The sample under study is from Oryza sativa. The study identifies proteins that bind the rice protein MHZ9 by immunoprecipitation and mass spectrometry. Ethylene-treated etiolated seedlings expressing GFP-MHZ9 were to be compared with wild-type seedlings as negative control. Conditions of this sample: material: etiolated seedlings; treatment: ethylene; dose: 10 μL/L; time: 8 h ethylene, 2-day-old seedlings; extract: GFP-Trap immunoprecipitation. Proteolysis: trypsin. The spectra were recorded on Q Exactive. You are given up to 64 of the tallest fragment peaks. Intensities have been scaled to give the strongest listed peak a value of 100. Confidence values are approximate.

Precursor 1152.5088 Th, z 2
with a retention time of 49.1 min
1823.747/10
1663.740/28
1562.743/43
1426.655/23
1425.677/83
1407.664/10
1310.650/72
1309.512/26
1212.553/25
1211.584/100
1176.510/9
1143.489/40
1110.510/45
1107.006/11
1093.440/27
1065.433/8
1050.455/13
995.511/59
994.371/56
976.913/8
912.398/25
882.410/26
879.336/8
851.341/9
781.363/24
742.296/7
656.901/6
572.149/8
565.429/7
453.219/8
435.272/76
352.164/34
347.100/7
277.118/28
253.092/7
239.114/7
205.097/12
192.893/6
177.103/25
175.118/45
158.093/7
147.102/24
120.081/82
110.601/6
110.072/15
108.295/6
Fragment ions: 175.12 is y1, 435.27 is y3, 781.36 is y6, 882.41 is y7, 995.51 is y8, 1110.51 is y9, 1211.58 is y10, 1310.65 is y11, 1425.68 is y12, 1562.74 is y13, 912.40 is y15++, 976.91 is y16++, 1050.46 is y17++, 205.10 is b2, 352.16 is b3, 742.30 is b6, 879.34 is b7, 994.37 is b8, 1093.44 is b9, 1309.51 is b11, 1065.43 is b18++, 158.09 is y1-NH3, 1407.66 is y12-H2O, 177.10 is a2, 1143.49 is precursor-H2O++, 239.11 is internal-TH, 253.09 is internal-HD, 277.12 is internal-FE, 347.10 is internal-C[Carbamidomethyl]AD, 110.07 is imm(H), 120.08 is imm(F)
Leading candidate: GFFEC[Carbamidomethyl]THDVTDITC[Carbamidomethyl]ADFLR (99%)
Monoisotopic mass: 2302.9987 Da
Precursor error: +1.9 ppm
Matched intensity: 85%
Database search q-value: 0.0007
Protein's organism: Oryza sativa
Order taken from the database: G1-F2, C5-T6, C14-D16, F17-L18